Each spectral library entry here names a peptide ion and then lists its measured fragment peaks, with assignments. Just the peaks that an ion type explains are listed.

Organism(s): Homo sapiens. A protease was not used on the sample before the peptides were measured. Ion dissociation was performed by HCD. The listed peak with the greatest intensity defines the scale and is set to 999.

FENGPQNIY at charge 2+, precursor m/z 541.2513
120.08	388	Imm-F
136.08	519	Imm-Y
182.08	999	y1
249.12	234	a2
277.12	206	b2
295.17	95	y2
340.16	160	internal-PQN
397.18	208	internal-NGPQ
448.18	137	b4
545.23	131	b5
656.26	134	b6-NH3
673.29	247	b6
769.33	125	b7-H2O
770.31	304	b7-NH3
787.34	350	b7
883.39	78	b8-NH3
900.43	92	b8
Certainty: 99%

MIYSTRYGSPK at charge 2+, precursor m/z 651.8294
129.10	82	y1-H2O
136.08	189	Imm-Y
147.11	48	y1
217.14	914	a2
244.17	277	y2
245.13	294	b2
331.20	55	y3
448.23	53	y8++
520.76	71	y9-H2O++
521.25	53	b9-H2O++
529.77	192	y9++
586.31	159	y10++
642.83	241	precursor-H2O++
752.38	64	b6
808.43	75	y7
877.45	47	y8-H2O
895.46	297	y8
972.45	49	b8
1040.51	82	y9-H2O
1058.53	999	y9
1171.61	85	y10
Certainty: 99%

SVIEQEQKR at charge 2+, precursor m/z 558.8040
159.11	760	a2
175.12	146	y1
187.11	478	b2
215.14	94	internal-IE-CO
243.13	110	internal-IE
258.11	45	internal-EQ
300.19	122	b3
303.21	56	y2
335.69	59	y5-H2O++
344.69	35	y5++
371.19	38	internal-IEQ
400.21	60	y6-H2O++
409.21	155	y6++
431.27	114	y3
465.75	561	y7++
515.29	52	y8++
550.29	108	precursor-NH3++
670.36	47	y5-H2O
671.35	76	y5-NH3
688.37	500	y5
799.41	91	y6-H2O
800.40	88	y6-NH3
817.42	999	y6
930.50	933	y7
Certainty: 99%

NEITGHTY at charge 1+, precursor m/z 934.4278
110.07	832	Imm-H
167.09	301	internal-GH-CO
195.09	752	internal-GH
215.14	113	internal-IT
216.10	292	a2
239.11	622	internal-HT
244.09	922	b2
278.13	151	internal-TGH-H2O
283.13	134	y2
296.14	934	internal-TGH
357.18	367	b3
397.18	475	internal-TGHT
402.18	999	y3-H2O
409.22	95	internal-ITGH
420.19	846	y3
441.19	83	b4-NH3
458.23	143	b4
459.20	535	y4-H2O
477.21	486	y4
497.24	185	b5-H2O
515.25	96	b5
560.25	575	y5-H2O
578.26	601	y5
624.31	944	a6
634.29	125	b6-H2O
635.28	128	b6-NH3
652.30	768	b6
673.33	224	y6-H2O
691.34	231	y6
735.34	131	b7-H2O
736.32	108	b7-NH3
753.35	639	b7
802.37	92	y7-H2O
916.42	965	precursor-H2O
917.40	228	precursor-NH3
Certainty: 99%

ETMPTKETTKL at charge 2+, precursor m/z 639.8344
171.11	28	internal-PT-CO
199.11	26	internal-PT
203.10	113	a2
213.09	387	b2-H2O
230.15	61	internal-TK
231.10	279	b2
260.20	114	y2
327.20	53	internal-PTK
344.13	144	b3-H2O
362.14	32	b3
456.25	31	internal-PTKE
459.27	282	y8++
460.24	29	internal-TKET
462.29	67	y4
524.79	165	y9++
557.29	58	internal-PTKET
574.29	107	b10++
575.31	40	y10++
591.33	31	y5
630.83	346	precursor-H2O++
658.34	165	internal-PTKETT
719.43	85	y6
799.37	41	b7-H2O
817.39	24	b7
820.47	57	y7
899.52	63	y8-H2O
917.53	999	y8
1001.46	40	b9-H2O
1019.46	46	b9
1048.57	133	y9
Certainty: 99%

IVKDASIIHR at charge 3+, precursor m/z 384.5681
110.07	537	Imm-H
175.12	927	y1
185.17	508	a2
213.16	162	b2
295.15	130	y2-NH3
312.18	667	y2
340.20	199	y6-NH3++
425.26	746	y3
461.27	136	y8-H2O++
470.27	269	y8++
538.35	195	y4
625.38	386	y5
696.41	380	y6
811.44	999	y7
Certainty: 99%